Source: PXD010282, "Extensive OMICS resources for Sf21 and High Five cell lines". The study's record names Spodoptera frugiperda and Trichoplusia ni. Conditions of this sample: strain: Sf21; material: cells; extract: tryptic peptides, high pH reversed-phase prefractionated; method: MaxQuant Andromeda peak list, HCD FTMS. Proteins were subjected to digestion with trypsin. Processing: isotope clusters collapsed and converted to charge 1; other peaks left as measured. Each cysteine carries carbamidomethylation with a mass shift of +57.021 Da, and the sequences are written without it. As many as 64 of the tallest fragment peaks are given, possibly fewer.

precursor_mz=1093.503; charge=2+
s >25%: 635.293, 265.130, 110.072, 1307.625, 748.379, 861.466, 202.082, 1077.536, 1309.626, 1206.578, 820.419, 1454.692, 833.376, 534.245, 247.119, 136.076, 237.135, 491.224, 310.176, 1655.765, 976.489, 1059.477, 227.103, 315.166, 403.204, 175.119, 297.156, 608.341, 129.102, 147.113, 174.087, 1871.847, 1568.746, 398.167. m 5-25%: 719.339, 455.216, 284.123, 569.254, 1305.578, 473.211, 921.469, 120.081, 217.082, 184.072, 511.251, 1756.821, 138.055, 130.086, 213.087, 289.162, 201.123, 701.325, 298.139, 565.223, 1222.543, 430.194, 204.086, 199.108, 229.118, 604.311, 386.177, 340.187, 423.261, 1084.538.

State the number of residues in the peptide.
19 residues long.

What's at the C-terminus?
Residue: arginine (R).

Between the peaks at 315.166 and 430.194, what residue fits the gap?
Peak-to-peak difference 115.028; matches aspartate (D), residue mass 115.027.

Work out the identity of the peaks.
120.081: immonium F, 174.087: a2, 175.119: y1, 184.072: b2-H2O, 201.123: internal-SI, 202.082: b2, 217.082: internal-DT, 229.118: internal-ID, 289.162: y2, 297.156: b3-H2O, 298.139: b3-NH3, 315.166: b3, 386.177: y3-NH3, 403.204: y3, 430.194: b4, 534.245: y4, 635.293: y5, 719.339: y12-NH3(2+), 748.379: y6, 861.466: y7, 976.489: y8, 1077.536: y9, 1206.578: y10, 1307.625: y11, 1454.692: y12, 1568.746: y13, 1655.765: y14, 1756.821: y15, 1871.847: y16

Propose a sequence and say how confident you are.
{"NSIDTSNFTETDILTMNNR": 0.99}

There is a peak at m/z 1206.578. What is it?
The annotation at m/z 1206.578 is y10, which stands for the last 10 residues (ETDILTMNNR), charge 1+.